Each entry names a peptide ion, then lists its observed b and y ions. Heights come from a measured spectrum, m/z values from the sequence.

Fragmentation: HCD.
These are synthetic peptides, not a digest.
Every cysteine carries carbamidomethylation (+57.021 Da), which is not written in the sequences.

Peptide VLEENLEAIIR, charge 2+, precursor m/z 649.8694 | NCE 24
175.119 0.180 "y1"
213.160 0.910 "b2"
288.203 0.260 "y2"
342.202 0.240 "b3"
401.287 0.170 "y3"
414.751 0.020 "y7^2"
471.245 0.130 "b4"
472.324 0.360 "y4"
479.272 0.020 "y8^2"
543.793 0.240 "y9^2"
585.288 0.080 "b5"
600.335 0.290 "y10^2"
601.367 0.690 "y5"
698.372 0.080 "b6"
714.451 0.260 "y6"
827.415 0.040 "b7"
828.494 0.420 "y7"
898.452 0.040 "b8"
957.536 0.510 "y8"
1011.536 0.040 "b9"
1086.579 1.000 "y9"
1124.620 0.020 "b10"
1199.663 0.070 "y10"

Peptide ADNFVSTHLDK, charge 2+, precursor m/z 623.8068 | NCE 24
147.113 0.082 "y1"
187.071 0.102 "b2"
262.140 0.143 "y2"
301.114 0.326 "b3"
375.224 0.102 "y3"
448.183 0.326 "b4"
473.753 0.041 "y8^2"
512.283 0.102 "y4"
530.775 0.571 "y9^2"
547.251 0.143 "b5"
588.288 0.184 "y10^2"
613.330 0.143 "y5"
700.362 1.000 "y6"
799.431 0.837 "y7"
872.390 0.061 "b8"
946.499 0.245 "y8"
985.474 0.082 "b9"
1060.542 0.102 "y9"
1100.501 0.082 "b10"

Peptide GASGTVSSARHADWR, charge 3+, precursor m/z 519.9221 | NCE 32
129.066 0.160 "b2"
175.119 0.040 "y1"
216.098 0.050 "b3"
361.198 1.000 "y2"
374.167 0.010 "b5"
456.233 0.010 "y7^2"
476.225 0.010 "y3"
499.749 0.050 "y8^2"
543.265 0.380 "y9^2"
547.262 0.010 "y4"
592.800 0.300 "y10^2"
599.284 0.010 "b13^2"
643.323 0.190 "y11^2"
671.834 0.390 "y12^2"
684.321 0.030 "y5"
715.350 0.670 "y13^2"

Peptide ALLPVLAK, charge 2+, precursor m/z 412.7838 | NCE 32
147.113 0.160 "y1"
185.128 1.000 "b2"
218.150 0.260 "y2"
264.181 0.340 "y5^2"
298.213 0.050 "b3"
320.723 0.030 "y6^2"
331.234 0.550 "y3"
430.302 0.130 "y4"
494.334 0.060 "b5"
527.355 0.960 "y5"
640.439 0.280 "y6"

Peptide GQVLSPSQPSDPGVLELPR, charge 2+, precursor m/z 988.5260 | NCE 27
175.119 0.020 "y1"
186.087 0.300 "b2"
272.172 0.190 "y2"
285.156 0.540 "b3"
385.256 0.130 "y3"
398.240 0.150 "b4"
485.272 0.380 "b5"
514.298 0.060 "y4"
582.325 0.020 "b6"
590.322 0.040 "y11^2"
627.382 0.170 "y5"
654.351 0.020 "y12^2"
669.357 0.040 "b7"
746.394 0.610 "y14^2"
783.472 0.010 "y7"
789.910 0.270 "y15^2"
797.415 0.210 "b8"
846.452 0.050 "y16^2"
880.525 0.830 "y8"
895.986 0.030 "y17^2"
981.500 0.010 "b10"
995.552 0.050 "y9"
1082.584 0.040 "y10"
1096.527 0.060 "b11"
1179.637 1.000 "y11"
1307.695 0.050 "y12"
1349.670 0.030 "b14"
1394.727 0.060 "y13"
1491.780 0.780 "y14"
1578.812 0.240 "y15"
1691.896 0.040 "y16"
1704.880 0.010 "b17"

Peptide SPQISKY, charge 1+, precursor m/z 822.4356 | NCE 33
185.092 0.160 "b2"
310.176 0.380 "y2"
313.151 1.000 "b3"
397.208 0.410 "y3"
426.235 0.810 "b4"
510.292 0.300 "y4"
513.267 0.420 "b5"
638.351 0.060 "y5"
641.362 0.180 "b6"
735.404 0.130 "y6"

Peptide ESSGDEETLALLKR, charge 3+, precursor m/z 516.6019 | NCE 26
175.119 0.040 "y1"
217.082 0.060 "b2"
265.195 0.020 "y4^2"
300.713 0.040 "y5^2"
303.214 0.040 "y2"
357.255 0.040 "y6^2"
407.779 0.150 "y7^2"
416.298 0.080 "y3"
472.300 0.290 "y8^2"
529.382 0.110 "y4"
536.822 0.560 "y9^2"
594.335 0.680 "y10^2"
600.419 0.170 "y5"
622.846 1.000 "y11^2"
666.362 0.730 "y12^2"
709.878 0.150 "y13^2"
713.503 0.060 "y6"
814.551 0.070 "y7"
943.594 0.020 "y8"

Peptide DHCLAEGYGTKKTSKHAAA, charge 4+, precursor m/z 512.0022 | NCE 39
161.092 0.090 "y2"
232.129 0.030 "y3"
253.093 0.730 "b2"
299.126 0.040 "b5^2"
369.188 0.180 "y4"
413.124 1.000 "b3"
471.280 0.060 "y9^2"
497.283 0.100 "y5"
507.267 0.070 "y15^3"
521.804 0.020 "y10^2"
526.208 0.620 "b4"
550.315 0.280 "y11^2"
584.315 0.060 "y6"
597.245 0.370 "b5"
631.846 0.070 "y12^2"
660.357 0.220 "y13^2"
685.363 0.100 "y7"
724.878 0.070 "y14^2"
726.288 0.050 "b6"
760.397 0.030 "y15^2"
783.309 0.090 "b7"
813.458 0.100 "y8"
941.553 0.030 "y9"

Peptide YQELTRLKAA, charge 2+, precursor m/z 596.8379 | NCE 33
161.092 0.150 "y2"
289.187 0.070 "y3"
292.129 0.540 "b2"
421.172 0.180 "b3"
451.277 0.040 "y8^2"
515.306 0.110 "y9^2"
516.795 0.090 "b8^2"
534.256 0.040 "b4"
552.314 0.410 "b9^2"
558.372 0.100 "y5"
659.420 0.180 "y6"
772.504 0.360 "y7"
791.405 0.100 "b6"
901.547 1.000 "y8"
904.489 0.090 "b7"
1029.605 0.090 "y9"
1032.584 0.100 "b8"

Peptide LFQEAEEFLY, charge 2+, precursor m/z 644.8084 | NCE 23
182.081 1.000 "y1"
261.160 0.120 "b2"
295.165 0.320 "y2"
389.218 0.030 "b3"
442.234 0.060 "y3"
518.261 0.040 "b4"
571.276 0.090 "y4"
589.298 0.060 "b5"
700.319 0.060 "y5"
718.341 0.130 "b6"
771.356 0.020 "y6"
847.383 0.430 "b7"
900.399 0.020 "y7"
994.452 0.860 "b8"
1028.457 0.020 "y8"
1107.536 0.490 "b9"

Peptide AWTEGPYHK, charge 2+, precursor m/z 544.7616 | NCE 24
147.113 0.060 "y1"
258.124 0.490 "b2"
284.172 0.040 "y2"
359.171 0.080 "b3"
416.203 0.140 "y7^2"
488.214 0.020 "b4"
509.243 0.140 "y8^2"
601.309 0.260 "y5"
730.352 0.200 "y6"
831.400 1.000 "y7"
942.410 0.060 "b8"